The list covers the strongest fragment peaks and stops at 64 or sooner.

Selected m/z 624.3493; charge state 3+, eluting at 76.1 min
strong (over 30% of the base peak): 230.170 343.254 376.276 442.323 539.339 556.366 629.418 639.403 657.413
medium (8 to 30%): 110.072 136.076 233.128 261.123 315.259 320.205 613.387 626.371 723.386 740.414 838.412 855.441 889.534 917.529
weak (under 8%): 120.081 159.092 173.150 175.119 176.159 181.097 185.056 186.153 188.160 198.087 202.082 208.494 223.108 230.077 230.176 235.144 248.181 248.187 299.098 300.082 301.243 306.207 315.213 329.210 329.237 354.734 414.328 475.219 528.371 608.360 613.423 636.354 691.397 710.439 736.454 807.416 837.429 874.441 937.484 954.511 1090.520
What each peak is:
mz,ion
136.076,Imm-Y
202.082,int NS
230.077,int DN
230.170,intact tag
233.128,int PY-CO
261.123,int PY
315.259,a1
343.254,b1
376.276,y1
414.328,a2
442.323,b2
475.219,int PYVD
528.371,a3
539.339,y2
556.366,b3
608.360,y3-H2O
626.371,y3
629.418,a4
639.403,b4-H2O
657.413,b4
723.386,y4-NH3
736.454,b5-H2O
740.414,y4
837.429,y5-H2O
838.412,y5-NH3
855.441,y5
889.534,a6
917.529,b6
937.484,y6-NH3
954.511,y6
Interpretation: (+229.16)-LVNTPYVDNSYK(+229.16) [99%]
Monoisotopic mass: 1870.0242 Da
Precursor mass error: +1.0 ppm
Share of listed intensity explained: 82%
Backbone bonds with an ion: 10 of 11
Stretches of unproven order: P5-Y6

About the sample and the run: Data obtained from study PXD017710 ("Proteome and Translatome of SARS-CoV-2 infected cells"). The sample was obtained from Homo sapiens. Sample conditions: run type: fraction series; material: cells; fraction: 5. The protein sample was treated with trypsin for digestion. Mass spectrometer: Q Exactive HF. Fragmentation method: HCD.